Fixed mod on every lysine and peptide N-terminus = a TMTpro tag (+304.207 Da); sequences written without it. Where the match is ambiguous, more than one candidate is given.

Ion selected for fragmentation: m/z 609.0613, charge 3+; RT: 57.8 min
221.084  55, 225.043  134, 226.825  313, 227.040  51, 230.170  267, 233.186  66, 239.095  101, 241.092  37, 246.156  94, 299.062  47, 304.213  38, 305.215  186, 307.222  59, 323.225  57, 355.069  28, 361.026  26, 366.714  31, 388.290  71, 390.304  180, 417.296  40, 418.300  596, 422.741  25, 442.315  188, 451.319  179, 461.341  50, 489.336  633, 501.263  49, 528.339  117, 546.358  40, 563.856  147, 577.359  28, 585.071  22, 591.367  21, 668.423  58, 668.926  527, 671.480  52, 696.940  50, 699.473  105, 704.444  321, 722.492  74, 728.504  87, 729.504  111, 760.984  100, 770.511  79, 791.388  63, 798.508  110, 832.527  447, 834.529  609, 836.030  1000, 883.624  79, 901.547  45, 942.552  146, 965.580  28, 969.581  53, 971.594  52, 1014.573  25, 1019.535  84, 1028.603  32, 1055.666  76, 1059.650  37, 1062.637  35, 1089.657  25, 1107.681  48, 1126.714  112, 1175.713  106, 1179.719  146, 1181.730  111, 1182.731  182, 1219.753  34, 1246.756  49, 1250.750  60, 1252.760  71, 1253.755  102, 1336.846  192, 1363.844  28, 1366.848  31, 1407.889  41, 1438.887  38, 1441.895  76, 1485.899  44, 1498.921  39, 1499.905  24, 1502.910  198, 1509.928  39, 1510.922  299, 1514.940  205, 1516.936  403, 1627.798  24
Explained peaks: {"whole tag": 305.22, "a1": 390.30, "b1": 418.30, "y2²⁺": 442.32, "y1": 451.32, "a2": 461.34, "b2": 489.34, "y4²⁺": 528.34, "y5²⁺": 563.86, "y7²⁺": 668.93, "a4": 671.48, "b4": 699.47, "y8²⁺": 704.44, "b5": 770.51, "y2": 883.62, "b7": 942.55, "y4": 1055.67, "y5": 1126.71, "y7": 1336.85, "y8": 1407.89}
Peptide call: LAPIAGDKK
Assignment confidence: confident, 99%
Mods: only the fixed ones | Formula: C65[13C]21H148N14[15N]6O21 | Monoisotopic mass: 1824.1655 Da | Mass error: -1.9 ppm | Cleavages seen: 6 of 8 | Order not shown by the fragments: P3-I4, G6-D7

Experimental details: Digestion protease: trypsin. Tandem mass spectra were obtained on Orbitrap Fusion Lumos.